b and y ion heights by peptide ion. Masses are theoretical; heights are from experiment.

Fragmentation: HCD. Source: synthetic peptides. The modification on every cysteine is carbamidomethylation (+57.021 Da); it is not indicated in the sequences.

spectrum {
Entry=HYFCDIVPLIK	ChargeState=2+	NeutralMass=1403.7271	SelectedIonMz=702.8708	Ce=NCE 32
| mz | Int. | annotation |
| ---: | ---: | ---: |
| 147.113 | 220 | y1 |
| 260.197 | 310 | y2 |
| 301.130 | 679 | b2 |
| 362.131 | 20 | b5++ |
| 373.281 | 50 | y3 |
| 418.673 | 50 | b6++ |
| 448.198 | 90 | b3 |
| 468.208 | 80 | b7++ |
| 470.334 | 999 | y4 |
| 516.734 | 40 | b8++ |
| 569.402 | 90 | y5 |
| 608.229 | 30 | b4 |
| 682.486 | 50 | y6 |
| 723.255 | 250 | b5 |
| 797.513 | 50 | y7 |
| 836.340 | 450 | b6 |
| 935.408 | 649 | b7 |
| 957.544 | 120 | y8 |
| 1032.461 | 30 | b8 |
| 1104.612 | 290 | y9 |
| 1145.545 | 160 | b9 |
| 1258.629 | 20 | b10 |
| 1267.676 | 120 | y10 |
}

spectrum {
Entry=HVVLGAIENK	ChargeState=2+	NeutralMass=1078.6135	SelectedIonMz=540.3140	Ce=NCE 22
| mz | Int. | annotation |
| ---: | ---: | ---: |
| 147.113 | 50 | y1 |
| 237.135 | 959 | b2 |
| 261.156 | 210 | y2 |
| 336.203 | 180 | b3 |
| 390.198 | 50 | y3 |
| 410.240 | 10 | b8++ |
| 449.287 | 130 | b4 |
| 503.282 | 30 | y4 |
| 506.309 | 20 | b5 |
| 574.320 | 20 | y5 |
| 577.346 | 80 | b6 |
| 631.341 | 170 | y6 |
| 690.430 | 90 | b7 |
| 744.425 | 220 | y7 |
| 819.472 | 180 | b8 |
| 843.493 | 999 | y8 |
| 933.515 | 40 | b9 |
| 942.562 | 160 | y9 |
}

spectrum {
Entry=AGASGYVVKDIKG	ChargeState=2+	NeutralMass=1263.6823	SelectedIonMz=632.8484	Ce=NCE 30
| mz | Int. | annotation |
| ---: | ---: | ---: |
| 129.066 | 250 | b2 |
| 200.103 | 340 | b3 |
| 204.134 | 759 | y2 |
| 287.135 | 210 | b4 |
| 317.218 | 999 | y3 |
| 344.156 | 150 | b5 |
| 432.245 | 180 | y4 |
| 461.274 | 40 | y8++ |
| 474.743 | 90 | b10++ |
| 489.785 | 170 | y9++ |
| 507.220 | 210 | b6 |
| 533.301 | 539 | y10++ |
| 560.340 | 360 | y5 |
| 568.819 | 320 | y11++ |
| 595.332 | 100 | b12++ |
| 597.330 | 370 | y12++ |
| 606.288 | 240 | b7 |
| 659.409 | 490 | y6 |
| 705.357 | 160 | b8 |
| 758.477 | 490 | y7 |
| 921.540 | 270 | y8 |
| 948.479 | 969 | b10 |
| 978.562 | 440 | y9 |
| 1061.563 | 599 | b11 |
| 1065.594 | 260 | y10 |
| 1136.631 | 30 | y11 |
}

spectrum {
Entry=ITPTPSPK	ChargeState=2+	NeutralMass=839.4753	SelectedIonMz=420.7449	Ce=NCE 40
| mz | Int. | annotation |
| ---: | ---: | ---: |
| 147.113 | 180 | y1 |
| 214.629 | 10 | y4++ |
| 215.139 | 210 | b2 |
| 244.166 | 999 | y2 |
| 313.679 | 40 | y6++ |
| 331.198 | 140 | y3 |
| 428.250 | 350 | y4 |
| 529.298 | 130 | y5 |
| 626.351 | 90 | y6 |
| 727.398 | 20 | y7 |
}

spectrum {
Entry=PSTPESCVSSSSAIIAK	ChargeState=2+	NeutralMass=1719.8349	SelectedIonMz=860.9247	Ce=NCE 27
| mz | Int. | annotation |
| ---: | ---: | ---: |
| 147.113 | 53 | y1 |
| 185.092 | 53 | b2 |
| 218.150 | 158 | y2 |
| 286.140 | 210 | b3 |
| 331.234 | 158 | y3 |
| 512.235 | 105 | b5 |
| 718.359 | 999 | y14++ |
| 768.882 | 473 | y15++ |
| 776.451 | 53 | y8 |
| 858.366 | 105 | b8 |
| 863.483 | 315 | y9 |
| 962.552 | 105 | y10 |
| 1122.582 | 105 | y11 |
| 1209.614 | 210 | y12 |
| 1390.615 | 53 | b14 |
| 1435.710 | 368 | y14 |
}

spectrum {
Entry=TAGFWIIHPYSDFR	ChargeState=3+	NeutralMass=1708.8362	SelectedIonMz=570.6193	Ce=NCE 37
| mz | Int. | annotation |
| ---: | ---: | ---: |
| 173.092 | 410 | b2 |
| 175.119 | 90 | y1 |
| 230.114 | 170 | b3 |
| 322.187 | 999 | y2 |
| 392.685 | 50 | y6++ |
| 437.214 | 20 | y3 |
| 461.214 | 100 | y7++ |
| 524.246 | 50 | y4 |
| 574.298 | 20 | y9++ |
| 667.338 | 40 | y10++ |
| 687.310 | 70 | y5 |
| 769.383 | 20 | y12++ |
| 784.362 | 799 | y6 |
| 921.421 | 310 | y7 |
| 1034.505 | 200 | y8 |
| 1147.589 | 60 | y9 |
| 1333.669 | 10 | y10 |
}

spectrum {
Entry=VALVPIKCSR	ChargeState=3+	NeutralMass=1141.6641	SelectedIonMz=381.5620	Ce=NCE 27
| mz | Int. | annotation |
| ---: | ---: | ---: |
| 171.113 | 90 | b2 |
| 275.642 | 20 | y4++ |
| 284.197 | 50 | b3 |
| 332.184 | 20 | y5++ |
| 380.710 | 999 | y6++ |
| 422.182 | 60 | y3 |
| 430.245 | 150 | y7++ |
| 486.787 | 40 | y8++ |
| 522.305 | 240 | y9++ |
| 550.277 | 180 | y4 |
| 663.361 | 70 | y5 |
| 760.413 | 549 | y6 |
| 859.482 | 30 | y7 |
}

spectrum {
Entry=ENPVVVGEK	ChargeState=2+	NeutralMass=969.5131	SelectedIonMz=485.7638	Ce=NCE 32
| mz | Int. | annotation |
| ---: | ---: | ---: |
| 147.113 | 120 | y1 |
| 244.093 | 190 | b2 |
| 276.155 | 60 | y2 |
| 333.177 | 450 | y3 |
| 341.146 | 10 | b3 |
| 364.221 | 959 | y7++ |
| 421.243 | 20 | y8++ |
| 432.245 | 549 | y4 |
| 531.314 | 799 | y5 |
| 630.382 | 300 | y6 |
| 727.435 | 999 | y7 |
}

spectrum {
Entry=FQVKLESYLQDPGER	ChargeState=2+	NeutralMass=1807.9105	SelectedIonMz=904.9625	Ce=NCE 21
| mz | Int. | annotation |
| ---: | ---: | ---: |
| 175.119 | 13 | y1 |
| 276.134 | 93 | b2 |
| 375.203 | 80 | b3 |
| 458.236 | 999 | y4 |
| 503.298 | 40 | b4 |
| 573.263 | 80 | y5 |
| 616.382 | 93 | b5 |
| 701.321 | 93 | y6 |
| 717.865 | 80 | y12++ |
| 745.424 | 107 | b6 |
| 767.399 | 107 | y13++ |
| 814.405 | 107 | y7 |
| 832.456 | 40 | b7 |
| 977.469 | 67 | y8 |
| 995.520 | 53 | b8 |
| 1064.501 | 107 | y9 |
| 1108.604 | 53 | b9 |
| 1193.543 | 107 | y10 |
| 1236.662 | 80 | b10 |
| 1306.627 | 93 | y11 |
| 1351.689 | 519 | b11 |
| 1434.722 | 27 | y12 |
| 1634.806 | 13 | b14 |
}

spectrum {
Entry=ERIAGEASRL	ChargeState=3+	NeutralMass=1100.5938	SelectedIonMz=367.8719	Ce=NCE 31
| mz | Int. | annotation |
| ---: | ---: | ---: |
| 132.102 | 120 | y1 |
| 286.151 | 529 | b2 |
| 288.203 | 160 | y2 |
| 375.235 | 589 | y3 |
| 399.235 | 210 | b3 |
| 446.272 | 999 | y4 |
| 527.294 | 579 | b5 |
| 632.336 | 330 | y6 |
| 656.336 | 150 | b6 |
}

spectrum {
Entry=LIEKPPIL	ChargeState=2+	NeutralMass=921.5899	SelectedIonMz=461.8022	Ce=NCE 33
| mz | Int. | annotation |
| ---: | ---: | ---: |
| 132.102 | 120 | y1 |
| 227.175 | 100 | b2 |
| 245.186 | 20 | y2 |
| 291.186 | 30 | b5++ |
| 339.713 | 110 | b6++ |
| 342.239 | 50 | y3 |
| 356.218 | 20 | b3 |
| 396.255 | 10 | b7++ |
| 439.292 | 999 | y4 |
| 484.313 | 10 | b4 |
| 567.386 | 70 | y5 |
| 581.366 | 60 | b5 |
| 678.419 | 70 | b6 |
| 696.429 | 160 | y6 |
| 791.503 | 30 | b7 |
| 809.513 | 50 | y7 |
}

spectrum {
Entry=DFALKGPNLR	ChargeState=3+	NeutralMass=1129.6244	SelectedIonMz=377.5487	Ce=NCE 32
| mz | Int. | annotation |
| ---: | ---: | ---: |
| 175.119 | 100 | y1 |
| 250.153 | 30 | y4++ |
| 263.103 | 80 | b2 |
| 288.203 | 40 | y2 |
| 342.711 | 270 | y6++ |
| 399.253 | 50 | y7++ |
| 402.246 | 40 | y3 |
| 434.772 | 60 | y8++ |
| 499.299 | 180 | y4 |
| 556.320 | 999 | y5 |
| 684.415 | 320 | y6 |
| 797.499 | 20 | y7 |
}

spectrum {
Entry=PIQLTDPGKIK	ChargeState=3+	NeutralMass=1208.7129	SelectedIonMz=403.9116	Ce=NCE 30
| mz | Int. | annotation |
| ---: | ---: | ---: |
| 147.113 | 120 | y1 |
| 211.144 | 220 | b2 |
| 260.197 | 130 | y2 |
| 271.687 | 989 | y5++ |
| 329.200 | 30 | y6++ |
| 339.203 | 969 | b3 |
| 388.292 | 70 | y3 |
| 445.313 | 400 | y4 |
| 452.287 | 230 | b4 |
| 542.366 | 999 | y5 |
| 553.334 | 30 | b5 |
| 657.393 | 100 | y6 |
| 668.361 | 100 | b6 |
| 758.441 | 70 | y7 |
| 871.525 | 40 | y8 |
}